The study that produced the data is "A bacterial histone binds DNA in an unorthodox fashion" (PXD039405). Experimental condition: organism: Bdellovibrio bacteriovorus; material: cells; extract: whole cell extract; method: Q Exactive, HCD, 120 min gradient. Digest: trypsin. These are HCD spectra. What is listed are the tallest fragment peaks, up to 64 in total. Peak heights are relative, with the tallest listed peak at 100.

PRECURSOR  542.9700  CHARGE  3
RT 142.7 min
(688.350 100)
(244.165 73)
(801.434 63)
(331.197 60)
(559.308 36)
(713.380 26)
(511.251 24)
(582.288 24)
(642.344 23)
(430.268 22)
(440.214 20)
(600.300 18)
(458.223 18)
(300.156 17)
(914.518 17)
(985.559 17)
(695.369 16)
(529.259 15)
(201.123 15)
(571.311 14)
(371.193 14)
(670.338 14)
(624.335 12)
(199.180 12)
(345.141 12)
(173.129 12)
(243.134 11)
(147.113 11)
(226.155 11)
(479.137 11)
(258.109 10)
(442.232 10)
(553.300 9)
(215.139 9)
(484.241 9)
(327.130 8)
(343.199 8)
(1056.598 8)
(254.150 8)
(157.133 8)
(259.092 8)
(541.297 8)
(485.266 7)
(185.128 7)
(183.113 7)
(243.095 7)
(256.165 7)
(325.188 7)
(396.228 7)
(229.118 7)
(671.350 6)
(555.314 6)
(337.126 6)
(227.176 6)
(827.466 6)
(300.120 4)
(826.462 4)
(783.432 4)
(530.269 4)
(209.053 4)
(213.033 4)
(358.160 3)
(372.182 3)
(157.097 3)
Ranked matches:
1. LSAADLAALLEEVSPK (0.99)
Mods: none
Formula: C72H123N17O25
Calculated mass: 1625.8876 Da
Share of listed intensity explained: 81%
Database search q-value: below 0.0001
Annotated peaks:
(688.350 100) y6
(244.165 73) y2
(801.434 63) y7
(331.197 60) y3
(559.308 36) y5
(713.380 26) b8
(511.251 24) unassigned
(582.288 24) unassigned
(642.344 23) b7
(430.268 22) y4
(440.214 20) b5-18
(600.300 18) unassigned
(458.223 18) b5
(300.156 17) internal-ADL
(914.518 17) y8
(985.559 17) y9
(695.369 16) b8-18
(529.259 15) unassigned
(201.123 15) b2
(571.311 14) b6
(371.193 14) internal-AADL
(670.338 14) y6-18
(624.335 12) b7-18
(199.180 12) internal-LL-28
(345.141 12) internal-SAAD
(173.129 12) a2
(243.134 11) internal-LE
(147.113 11) y1
(226.155 11) y2-18
(479.137 11) unassigned
(258.109 10) internal-AAD
(442.232 10) unassigned
(553.300 9) b6-18
(215.139 9) internal-LE-28
(484.241 9) unassigned
(327.130 8) unassigned
(343.199 8) b4
(1056.598 8) y10
(254.150 8) b3-18
(157.133 8) internal-LA-28
(259.092 8) internal-EE
(541.297 8) y5-18
(485.266 7) unassigned
(185.128 7) internal-LA
(183.113 7) b2-18
(243.095 7) unassigned
(256.165 7) internal-LAA
(325.188 7) b4-18
(396.228 7) unassigned
(229.118 7) internal-DL
(671.350 6) unassigned
(555.314 6) unassigned
(337.126 6) unassigned
(227.176 6) internal-LL
(827.466 6) unassigned
(300.120 4) unassigned
(826.462 4) b9
(783.432 4) unassigned
(530.269 4) unassigned
(209.053 4) unassigned
(213.033 4) unassigned
(358.160 3) internal-EEV
(372.182 3) unassigned
(157.097 3) y3-18(2+)